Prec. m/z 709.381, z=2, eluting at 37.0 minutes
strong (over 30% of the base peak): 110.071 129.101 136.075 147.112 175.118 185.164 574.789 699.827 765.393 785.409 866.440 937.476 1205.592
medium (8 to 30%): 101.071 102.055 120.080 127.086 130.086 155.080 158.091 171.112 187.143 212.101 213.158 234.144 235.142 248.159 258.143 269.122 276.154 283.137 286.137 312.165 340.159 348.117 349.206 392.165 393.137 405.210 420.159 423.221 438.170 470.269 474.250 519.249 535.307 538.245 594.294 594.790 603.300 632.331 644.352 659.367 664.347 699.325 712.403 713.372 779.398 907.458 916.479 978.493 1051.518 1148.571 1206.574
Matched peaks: 102.055 = imm(E); 127.086 = internal GP-CO; 129.101 = y1-H2O; 130.086 = y1-NH3; 147.112 = y1; 155.080 = internal GP; 171.112 = internal IG; 185.164 = a2; 212.101 = internal PN; 213.158 = b2; 248.159 = y2; 269.122 = internal GPN; 283.137 = internal PNA; 340.159 = internal GPNA; 349.206 = y3; 535.307 = y5; 574.789 = y11++; 594.294 = y12-H2O++; 594.790 = y12-NH3++; 603.300 = y12++; 664.347 = y6; 765.393 = y7; 866.440 = y8; 937.476 = y9; 1051.518 = y10; 1148.571 = y11; 1205.592 = y12
Best match: VIGPNATTESVTTK
ID confidence: 0.99
Molecular formula: C60H104N16O23; Calculated mass: 1416.7460 Da; Bonds covered: 11 of 13; Organism: Sparus aurata; Order taken from the database: V1-I2, S10-V11

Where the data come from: Organism(s): Sparus aurata. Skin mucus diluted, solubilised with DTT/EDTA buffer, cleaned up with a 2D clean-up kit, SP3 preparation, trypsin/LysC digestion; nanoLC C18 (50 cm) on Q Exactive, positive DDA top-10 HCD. Experimental condition: material: skin mucus; treatment: hypoxia. Proteolytic enzyme: trypsin. Data were collected on Q Exactive.